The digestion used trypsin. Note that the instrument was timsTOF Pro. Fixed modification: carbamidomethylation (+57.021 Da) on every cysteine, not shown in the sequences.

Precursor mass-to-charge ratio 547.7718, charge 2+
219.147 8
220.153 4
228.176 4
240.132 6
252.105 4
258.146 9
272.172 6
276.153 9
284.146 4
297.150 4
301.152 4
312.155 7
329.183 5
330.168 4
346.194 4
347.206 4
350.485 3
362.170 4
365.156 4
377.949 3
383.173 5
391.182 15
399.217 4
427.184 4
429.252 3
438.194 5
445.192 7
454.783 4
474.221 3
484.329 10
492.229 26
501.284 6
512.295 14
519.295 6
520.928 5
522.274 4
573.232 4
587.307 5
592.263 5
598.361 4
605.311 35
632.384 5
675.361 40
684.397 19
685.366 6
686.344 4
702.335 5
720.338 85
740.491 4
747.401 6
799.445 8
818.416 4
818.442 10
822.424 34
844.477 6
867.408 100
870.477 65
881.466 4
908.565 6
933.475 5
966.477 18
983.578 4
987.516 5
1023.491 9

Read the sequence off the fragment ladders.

For precursor m/z 547.7718 and charge 2+: neutral mass 1093.529 Da.

y series (read from the C-terminus; start 19.018, water plus a proton):
y2 276.153: +257.135 = possibly A + W, or E + K, or R + T
y3 391.182: +115.029 = D
y4 492.229: +101.047 = T
y5 605.311: +113.082 = L/I
y6 720.338: +115.027 = maybe D
y7 867.408: +147.070 = F
y8 966.477: +99.069 = V
y9 1023.491: +57.014 = G
What remains between the final y ion and the whole peptide (MH+)? 71.05 = A

Combined: AGVF{115.027}LTD{257.135}. These steps give only the mass of each gap. I and L are not distinguished.

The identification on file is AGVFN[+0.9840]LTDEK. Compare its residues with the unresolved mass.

Gap 115.027 -> N[+0.9840] (115.027)
Gap 257.135 -> EK (257.138)
Peptide mass: 1093.529 Da (calculated).

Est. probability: 99%
Explained peaks: 276.153 y2; 391.182 y3; 492.229 y4; 605.311 y5; 720.338 y6; 867.408 y7; 966.477 y8; 1023.491 y9; 258.146 y2-H2O; 474.221 y4-H2O; 587.307 y5-H2O; 702.335 y6-H2O; 686.344 b7-H2O; 312.155 int(N[+0.9840]LT-H2O); 330.168 int(N[+0.9840]LT); 362.170 int(VFN[+0.9840]); 445.192 int(N[+0.9840]LTD)